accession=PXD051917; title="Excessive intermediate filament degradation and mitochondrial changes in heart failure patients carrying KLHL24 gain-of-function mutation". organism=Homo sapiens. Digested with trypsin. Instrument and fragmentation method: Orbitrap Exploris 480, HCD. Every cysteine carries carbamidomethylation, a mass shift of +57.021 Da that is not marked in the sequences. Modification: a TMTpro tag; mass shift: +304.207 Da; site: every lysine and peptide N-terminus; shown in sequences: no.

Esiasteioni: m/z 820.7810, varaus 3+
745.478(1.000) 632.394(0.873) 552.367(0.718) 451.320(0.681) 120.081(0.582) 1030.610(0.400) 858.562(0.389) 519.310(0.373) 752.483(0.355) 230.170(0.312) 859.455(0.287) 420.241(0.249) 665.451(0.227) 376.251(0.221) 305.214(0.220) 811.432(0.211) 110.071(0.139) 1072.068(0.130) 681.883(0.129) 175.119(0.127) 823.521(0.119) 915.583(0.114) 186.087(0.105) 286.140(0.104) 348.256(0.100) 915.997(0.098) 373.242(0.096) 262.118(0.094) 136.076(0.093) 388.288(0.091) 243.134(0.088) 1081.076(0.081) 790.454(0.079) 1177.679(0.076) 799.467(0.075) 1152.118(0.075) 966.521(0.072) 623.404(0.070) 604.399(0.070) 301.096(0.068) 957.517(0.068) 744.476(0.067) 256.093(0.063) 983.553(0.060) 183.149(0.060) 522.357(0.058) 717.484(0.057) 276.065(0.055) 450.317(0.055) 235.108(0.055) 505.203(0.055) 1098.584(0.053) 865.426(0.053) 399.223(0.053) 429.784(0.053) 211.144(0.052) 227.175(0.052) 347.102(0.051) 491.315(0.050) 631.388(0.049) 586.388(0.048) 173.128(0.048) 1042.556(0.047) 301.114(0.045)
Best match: DVILLGDFNADCASLTK
Match confidence: firm
Chemical formula: C96[13C]14H180N22[15N]4O34S
Error: -0.6 ppm
Share of listed intensity explained: 68%
Bonds covered: 15 of 16
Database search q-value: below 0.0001
Observed mass: 2459.321 Da
Ion assignments:
m/z 120.081: immonium F
m/z 186.087: NA internal
m/z 227.175: IL internal
m/z 262.118: FN internal
m/z 276.065: DC internal
m/z 286.140: LGD internal
m/z 301.114: NAD internal
m/z 305.214: intact tag
m/z 347.102: ADC internal
m/z 399.223: LLGD internal
m/z 420.241: b1
m/z 451.320: y1
m/z 491.315: a2
m/z 519.310: b2
m/z 552.367: y2
m/z 604.399: a3
m/z 632.394: b3
m/z 665.451: y3
m/z 717.484: a4
m/z 745.478: b4
m/z 752.483: y4
m/z 823.521: y5
m/z 858.562: b5
m/z 915.583: b6
m/z 966.521: y6-NH3
m/z 983.553: y6
m/z 1030.610: b7
m/z 1098.584: y7
m/z 1177.679: b8